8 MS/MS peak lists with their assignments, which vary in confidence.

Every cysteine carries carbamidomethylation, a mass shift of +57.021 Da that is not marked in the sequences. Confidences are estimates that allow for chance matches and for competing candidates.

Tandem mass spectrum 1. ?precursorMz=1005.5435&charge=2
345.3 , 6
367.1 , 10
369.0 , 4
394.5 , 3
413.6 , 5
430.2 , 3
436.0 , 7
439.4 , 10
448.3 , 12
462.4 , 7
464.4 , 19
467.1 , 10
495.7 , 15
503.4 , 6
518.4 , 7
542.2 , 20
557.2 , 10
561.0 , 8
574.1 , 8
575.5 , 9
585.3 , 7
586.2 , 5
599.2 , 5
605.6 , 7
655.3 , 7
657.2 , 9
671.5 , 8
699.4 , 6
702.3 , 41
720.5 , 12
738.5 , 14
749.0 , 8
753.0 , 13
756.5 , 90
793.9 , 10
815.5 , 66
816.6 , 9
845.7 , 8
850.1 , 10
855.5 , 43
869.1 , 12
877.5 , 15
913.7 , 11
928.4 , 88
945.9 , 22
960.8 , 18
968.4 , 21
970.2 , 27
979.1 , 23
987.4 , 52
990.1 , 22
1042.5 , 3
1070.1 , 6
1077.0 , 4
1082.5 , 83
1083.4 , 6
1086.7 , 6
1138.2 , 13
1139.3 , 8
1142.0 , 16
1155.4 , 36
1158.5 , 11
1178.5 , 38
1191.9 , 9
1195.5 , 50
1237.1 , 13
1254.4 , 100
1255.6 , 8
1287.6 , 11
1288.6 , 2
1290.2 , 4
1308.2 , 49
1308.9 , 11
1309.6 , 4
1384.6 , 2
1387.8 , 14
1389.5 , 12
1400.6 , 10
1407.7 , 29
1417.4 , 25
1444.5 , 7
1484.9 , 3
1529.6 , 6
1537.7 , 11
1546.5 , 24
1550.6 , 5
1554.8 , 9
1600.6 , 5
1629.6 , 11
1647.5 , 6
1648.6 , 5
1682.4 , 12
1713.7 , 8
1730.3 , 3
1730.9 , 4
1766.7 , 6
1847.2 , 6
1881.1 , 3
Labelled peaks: {"y(4)": 464.4, "y(6)": 756.5, "y(7)": 855.5, "y(8)": 968.4, "y(9)": 1082.5, "y(10)": 1195.5, "y(11)": 1308.2, "y(12)": 1407.7, "y(13)": 1554.8, "y(15)++": 913.7, "b(6)": 702.3, "b(7)": 815.5, "b(8)": 928.4, "b(9)": 1042.5, "b(10)": 1155.4, "b(11)": 1254.4, "y(10)-NH3": 1178.5, "y(13)-NH3": 1537.7, "b(5)-H2O": 585.3, "b(12)-NH3": 1400.6, "b(13)-NH3": 1529.6, "b(15)-H2O": 1730.9, "b(7) M+1": 816.6, "y(9) M+1": 1083.4}
Proposed peptides:
  LAE[Methyl]QFVLLNLVYETTDK, 85%
Mass error: +0.2 ppm
Protein match: Anterior gradient protein 2 homolog (AGR2, O95994)
Protein positions: 100-116

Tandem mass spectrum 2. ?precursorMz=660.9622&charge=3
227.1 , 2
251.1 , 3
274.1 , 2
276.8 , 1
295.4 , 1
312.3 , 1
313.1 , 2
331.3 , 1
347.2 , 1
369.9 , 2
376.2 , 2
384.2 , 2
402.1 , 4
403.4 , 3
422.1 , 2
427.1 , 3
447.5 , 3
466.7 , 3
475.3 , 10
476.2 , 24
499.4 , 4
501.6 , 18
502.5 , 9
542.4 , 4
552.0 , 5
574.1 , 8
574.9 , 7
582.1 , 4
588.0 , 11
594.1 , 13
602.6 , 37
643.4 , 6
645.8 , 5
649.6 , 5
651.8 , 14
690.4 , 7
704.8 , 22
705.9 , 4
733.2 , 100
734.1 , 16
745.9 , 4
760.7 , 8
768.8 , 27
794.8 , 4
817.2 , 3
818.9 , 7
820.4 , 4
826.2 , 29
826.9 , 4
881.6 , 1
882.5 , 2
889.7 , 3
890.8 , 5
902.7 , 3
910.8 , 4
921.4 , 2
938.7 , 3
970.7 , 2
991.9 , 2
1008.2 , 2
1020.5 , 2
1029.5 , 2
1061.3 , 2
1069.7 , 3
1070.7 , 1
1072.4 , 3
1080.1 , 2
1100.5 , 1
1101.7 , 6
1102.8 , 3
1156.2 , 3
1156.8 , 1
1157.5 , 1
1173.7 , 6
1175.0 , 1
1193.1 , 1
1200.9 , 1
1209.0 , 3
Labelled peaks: {"y(6)++": 403.4, "y(10)++": 602.6, "y(12)++": 704.8, "y(13)++": 733.2, "y(14)++": 768.8, "y(15)++": 826.2, "b(10)++": 466.7, "b(3)-H2O": 313.1}
Proposed peptides:
  DSQDAGGFGPEDRLM[Oxidation]AE[Methyl]R, 70%
  DSQDAGGFGPEDR[Methyl]LM[Oxidation]AER, 5%
  DSQDAGGFGPE[Methyl]DRLM[Oxidation]AER, 5%
Localization is not certain.

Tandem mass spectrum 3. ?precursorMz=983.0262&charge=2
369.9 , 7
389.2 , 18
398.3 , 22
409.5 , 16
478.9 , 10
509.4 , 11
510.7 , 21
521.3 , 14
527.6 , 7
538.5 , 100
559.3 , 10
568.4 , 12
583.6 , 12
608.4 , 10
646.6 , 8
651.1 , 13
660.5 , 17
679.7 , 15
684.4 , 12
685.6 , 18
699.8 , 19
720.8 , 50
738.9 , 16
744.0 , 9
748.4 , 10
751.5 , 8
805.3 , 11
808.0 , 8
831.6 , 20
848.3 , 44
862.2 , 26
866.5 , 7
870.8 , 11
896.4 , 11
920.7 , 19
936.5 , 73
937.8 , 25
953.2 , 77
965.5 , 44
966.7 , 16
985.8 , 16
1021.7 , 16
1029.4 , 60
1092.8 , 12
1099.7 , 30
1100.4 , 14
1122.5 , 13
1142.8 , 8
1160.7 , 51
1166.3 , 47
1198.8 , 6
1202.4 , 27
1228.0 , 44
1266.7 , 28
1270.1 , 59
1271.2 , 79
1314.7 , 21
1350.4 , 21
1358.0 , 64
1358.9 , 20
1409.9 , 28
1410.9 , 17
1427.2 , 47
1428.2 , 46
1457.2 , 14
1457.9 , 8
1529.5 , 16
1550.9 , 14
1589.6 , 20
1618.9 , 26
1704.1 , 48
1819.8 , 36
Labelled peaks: {"y(3)": 409.5, "y(4)": 538.5, "y(6)": 738.9, "y(7)": 866.5, "y(8)": 1029.4, "y(9)": 1142.8, "y(11)": 1358.0, "y(11)++": 679.7, "y(12)": 1457.2, "b(4)": 509.4, "b(5)": 608.4, "b(9)": 1099.7, "b(10)": 1228.0, "b(14)": 1704.1, "b(12)-H2O": 1409.9, "y(11) M+1": 1358.9, "b(12)-H2O M+1": 1410.9}
Proposed peptides:
  [Delta:H(2)C(2)]-LLQQVSQIYQSIEFSR, 90%
Mass error: +0.6 ppm
Protein match: Eukaryotic translation initiation factor 3 subunit A (EIF3A, Q14152)
Protein positions: 439-454

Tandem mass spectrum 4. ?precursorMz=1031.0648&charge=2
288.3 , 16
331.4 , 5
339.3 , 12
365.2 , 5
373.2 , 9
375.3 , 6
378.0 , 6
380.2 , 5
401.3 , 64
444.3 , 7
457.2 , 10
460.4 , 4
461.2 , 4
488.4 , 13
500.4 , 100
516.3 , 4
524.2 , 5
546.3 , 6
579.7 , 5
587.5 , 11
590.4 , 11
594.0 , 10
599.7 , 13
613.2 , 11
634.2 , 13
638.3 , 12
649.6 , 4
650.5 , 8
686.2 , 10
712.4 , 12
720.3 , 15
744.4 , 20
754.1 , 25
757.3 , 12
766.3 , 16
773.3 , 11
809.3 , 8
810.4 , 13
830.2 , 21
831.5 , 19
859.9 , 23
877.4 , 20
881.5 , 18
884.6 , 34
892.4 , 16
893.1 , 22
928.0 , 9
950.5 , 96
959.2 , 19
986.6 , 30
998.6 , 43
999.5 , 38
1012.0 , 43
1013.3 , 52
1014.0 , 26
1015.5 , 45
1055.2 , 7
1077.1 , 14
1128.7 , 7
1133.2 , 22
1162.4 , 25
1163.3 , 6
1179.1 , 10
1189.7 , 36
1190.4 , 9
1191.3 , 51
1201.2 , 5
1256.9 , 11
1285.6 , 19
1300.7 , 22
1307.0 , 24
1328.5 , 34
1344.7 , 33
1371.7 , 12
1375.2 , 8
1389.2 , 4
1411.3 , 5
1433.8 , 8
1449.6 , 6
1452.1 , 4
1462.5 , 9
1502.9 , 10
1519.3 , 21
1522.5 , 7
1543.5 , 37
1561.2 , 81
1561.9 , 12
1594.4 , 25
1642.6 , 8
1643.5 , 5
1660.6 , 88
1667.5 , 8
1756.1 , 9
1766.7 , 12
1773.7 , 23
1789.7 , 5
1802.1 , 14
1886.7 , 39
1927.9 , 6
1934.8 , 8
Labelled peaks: {"y(3)": 401.3, "y(4)": 500.4, "y(6)": 686.2, "y(9)": 1015.5, "y(10)": 1128.7, "y(12)": 1328.5, "y(16)++": 893.1, "b(10)": 1133.2, "b(13)": 1462.5, "b(15)": 1660.6, "b(16)": 1773.7, "b(17)": 1886.7, "y(13)-H2O++": 712.4, "b(14)-H2O": 1543.5, "b(15)-H2O": 1642.6}
Proposed peptides:
  FESE[Methyl]ILEAISQNSVVIIR, 60%
  FE[Methyl]SEILEAISQNSVVIIR, 15%
  FESEILE[Methyl]AISQNSVVIIR, 5%
Localization is not certain.

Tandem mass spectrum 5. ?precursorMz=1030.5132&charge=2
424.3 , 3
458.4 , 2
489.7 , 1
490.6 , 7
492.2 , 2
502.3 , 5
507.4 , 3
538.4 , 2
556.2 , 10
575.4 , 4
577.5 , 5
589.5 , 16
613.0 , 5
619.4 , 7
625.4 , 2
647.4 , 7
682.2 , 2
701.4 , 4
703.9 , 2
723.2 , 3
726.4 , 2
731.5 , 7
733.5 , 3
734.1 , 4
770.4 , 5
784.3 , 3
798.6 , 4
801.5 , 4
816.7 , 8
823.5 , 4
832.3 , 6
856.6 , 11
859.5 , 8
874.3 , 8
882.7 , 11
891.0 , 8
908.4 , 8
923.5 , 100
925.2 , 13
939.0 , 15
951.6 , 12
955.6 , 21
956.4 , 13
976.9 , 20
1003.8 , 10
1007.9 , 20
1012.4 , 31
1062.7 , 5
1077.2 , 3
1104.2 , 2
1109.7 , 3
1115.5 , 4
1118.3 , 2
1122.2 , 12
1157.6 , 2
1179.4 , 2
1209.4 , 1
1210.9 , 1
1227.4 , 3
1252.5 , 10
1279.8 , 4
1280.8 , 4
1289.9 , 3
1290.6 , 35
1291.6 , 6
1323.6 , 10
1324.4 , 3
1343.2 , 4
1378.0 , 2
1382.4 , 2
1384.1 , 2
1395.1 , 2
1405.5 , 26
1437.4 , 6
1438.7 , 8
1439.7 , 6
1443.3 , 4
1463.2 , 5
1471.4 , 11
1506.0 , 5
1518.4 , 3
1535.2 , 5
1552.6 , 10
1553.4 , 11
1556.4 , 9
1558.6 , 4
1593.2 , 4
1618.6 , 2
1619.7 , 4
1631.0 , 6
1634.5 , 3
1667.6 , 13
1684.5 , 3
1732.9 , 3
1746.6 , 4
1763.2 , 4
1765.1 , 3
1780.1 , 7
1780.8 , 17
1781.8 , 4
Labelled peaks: {"y(4)": 502.3, "y(5)": 589.5, "y(9)": 1122.2, "y(11)": 1290.6, "y(12)": 1405.5, "y(14)": 1619.7, "y(16)++": 923.5, "b(7)": 770.4, "b(14)": 1558.6, "y(11) M+1": 1291.6}
Proposed peptides:
  TLPETLDPAE[Methyl]YNISPETR, 85%
Mass error: +0.4 ppm
Protein match: NADH dehydrogenase [ubiquinone] 1 beta subcomplex subunit 4 (NDUFB4, O95168)
Protein positions: 13-30

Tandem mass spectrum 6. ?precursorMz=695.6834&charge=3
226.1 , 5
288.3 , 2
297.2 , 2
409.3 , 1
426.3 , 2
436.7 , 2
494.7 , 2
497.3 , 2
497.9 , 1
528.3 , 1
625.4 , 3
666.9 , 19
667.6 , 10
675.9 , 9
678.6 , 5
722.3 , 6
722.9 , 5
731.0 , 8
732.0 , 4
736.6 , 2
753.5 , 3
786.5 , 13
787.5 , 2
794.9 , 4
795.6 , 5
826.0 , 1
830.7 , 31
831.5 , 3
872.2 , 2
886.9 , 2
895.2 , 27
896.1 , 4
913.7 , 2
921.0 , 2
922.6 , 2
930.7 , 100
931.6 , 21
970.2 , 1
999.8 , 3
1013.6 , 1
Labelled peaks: {"y(11)++": 666.9, "y(12)++": 731.0, "y(13)++": 794.9, "y(14)++": 830.7, "y(15)++": 895.2, "y(16)++": 930.7, "b(2)": 226.1, "b(3)": 297.2, "b(5)": 497.3, "b(6)": 625.4, "b(7)": 753.5}
Proposed peptides:
  [Delta:H(2)C(2)]-AQAEAQQPTFDALRDELR, 85%
Mass error: -0.1 ppm
Protein match: Plectin (PLEC, Q15149)
Protein positions: 1274-1291

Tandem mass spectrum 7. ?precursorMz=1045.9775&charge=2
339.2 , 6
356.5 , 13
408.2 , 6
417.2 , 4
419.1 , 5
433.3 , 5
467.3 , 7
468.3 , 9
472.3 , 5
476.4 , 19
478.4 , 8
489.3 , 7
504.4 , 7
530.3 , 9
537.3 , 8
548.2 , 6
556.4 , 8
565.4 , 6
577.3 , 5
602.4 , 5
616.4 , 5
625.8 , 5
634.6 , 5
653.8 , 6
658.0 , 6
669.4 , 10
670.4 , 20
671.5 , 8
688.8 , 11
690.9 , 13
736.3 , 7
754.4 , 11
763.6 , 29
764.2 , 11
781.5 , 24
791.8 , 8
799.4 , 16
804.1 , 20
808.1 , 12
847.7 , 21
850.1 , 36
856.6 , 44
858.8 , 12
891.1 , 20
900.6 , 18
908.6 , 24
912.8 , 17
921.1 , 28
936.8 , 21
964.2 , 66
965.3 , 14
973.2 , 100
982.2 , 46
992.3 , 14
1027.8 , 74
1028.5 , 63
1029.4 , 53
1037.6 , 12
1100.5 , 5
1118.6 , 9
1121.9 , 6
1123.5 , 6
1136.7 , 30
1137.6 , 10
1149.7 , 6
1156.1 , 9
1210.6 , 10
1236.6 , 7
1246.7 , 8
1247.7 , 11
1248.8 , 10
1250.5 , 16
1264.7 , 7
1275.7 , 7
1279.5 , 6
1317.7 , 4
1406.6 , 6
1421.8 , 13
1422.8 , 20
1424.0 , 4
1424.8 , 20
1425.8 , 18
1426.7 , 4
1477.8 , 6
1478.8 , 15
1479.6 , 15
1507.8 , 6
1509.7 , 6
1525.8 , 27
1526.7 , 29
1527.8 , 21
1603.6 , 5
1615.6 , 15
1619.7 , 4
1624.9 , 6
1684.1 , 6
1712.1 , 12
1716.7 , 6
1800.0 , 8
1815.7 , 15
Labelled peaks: {"y(4)": 476.4, "y(6)": 670.4, "y(8)": 936.8, "y(10)": 1136.7, "y(12)": 1424.8, "y(13)": 1525.8, "y(13)++": 763.6, "y(14)": 1624.9, "y(15)": 1712.1, "y(15)++": 856.6, "y(16)++": 921.1, "b(4)": 467.3, "b(12)": 1421.8, "b(13)": 1478.8, "b(16)++": 908.6, "b(17)++": 973.2, "y(7)-H2O": 781.5, "y(11)-H2O": 1246.7, "y(11)-NH3": 1247.7, "y(13)-H2O": 1507.8, "y(14)-H2O++": 804.1, "y(15)-H2O++": 847.7, "b(11)-NH3": 1275.7, "b(15)-H2O++": 850.1, "b(17)-H2O++": 964.2, "a(7) or y(7)": 799.4, "y(6) M+1": 671.5, "y(11)-NH3 M+1": 1248.8, "y(12) M+1": 1425.8, "b(13) M+1": 1479.6, "y(13) M+1": 1526.7}
Proposed peptides:
  SYQ[Deamidated]SVTCQVTHEGHTVEK, 98%
Mass error: +1.4 ppm

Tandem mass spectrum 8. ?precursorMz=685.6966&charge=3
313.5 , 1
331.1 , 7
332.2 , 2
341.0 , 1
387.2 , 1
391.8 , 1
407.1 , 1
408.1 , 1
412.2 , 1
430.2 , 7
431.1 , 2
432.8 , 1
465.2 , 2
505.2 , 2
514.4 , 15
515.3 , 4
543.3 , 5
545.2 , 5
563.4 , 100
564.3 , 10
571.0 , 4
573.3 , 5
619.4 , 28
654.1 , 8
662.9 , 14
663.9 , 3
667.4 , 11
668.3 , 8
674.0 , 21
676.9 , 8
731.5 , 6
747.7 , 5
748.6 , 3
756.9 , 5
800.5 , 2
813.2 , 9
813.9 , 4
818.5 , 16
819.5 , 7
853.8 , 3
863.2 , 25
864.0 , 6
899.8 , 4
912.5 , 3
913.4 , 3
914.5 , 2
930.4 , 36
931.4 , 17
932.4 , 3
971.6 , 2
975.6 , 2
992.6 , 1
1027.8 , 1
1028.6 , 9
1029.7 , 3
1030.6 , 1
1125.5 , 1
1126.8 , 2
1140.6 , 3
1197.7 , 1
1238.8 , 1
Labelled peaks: {"y(3)": 331.1, "y(4)": 430.2, "y(5)": 543.3, "y(7)": 731.5, "y(8)": 818.5, "y(10)": 1028.6, "y(11)++": 563.4, "y(18)++": 971.6, "b(8)": 930.4, "b(9)++": 514.4, "b(11)++": 619.4, "b(12)++": 662.9, "b(14)++": 756.9, "b(16)++": 863.2, "y(8)-H2O": 800.5, "b(8)-H2O": 912.5, "b(7)-H2O or b(15)++": 813.2, "y(4) M+1": 431.1, "y(8) M+1": 819.5, "y(10) M+1": 1029.7}
Proposed peptides:
  LSSW[Trp->Kynurenin]HTDVPPISSTLVPSK, 80%

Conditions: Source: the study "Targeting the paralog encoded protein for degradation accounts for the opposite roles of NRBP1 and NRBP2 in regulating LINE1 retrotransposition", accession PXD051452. The sample was prepared from Homo sapiens. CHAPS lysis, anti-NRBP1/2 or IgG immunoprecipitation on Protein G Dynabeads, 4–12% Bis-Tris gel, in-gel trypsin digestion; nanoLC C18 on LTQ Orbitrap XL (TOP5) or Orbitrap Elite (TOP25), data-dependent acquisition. The digestion used trypsin. The fragment scans are low resolution (about ±0.5 m/z).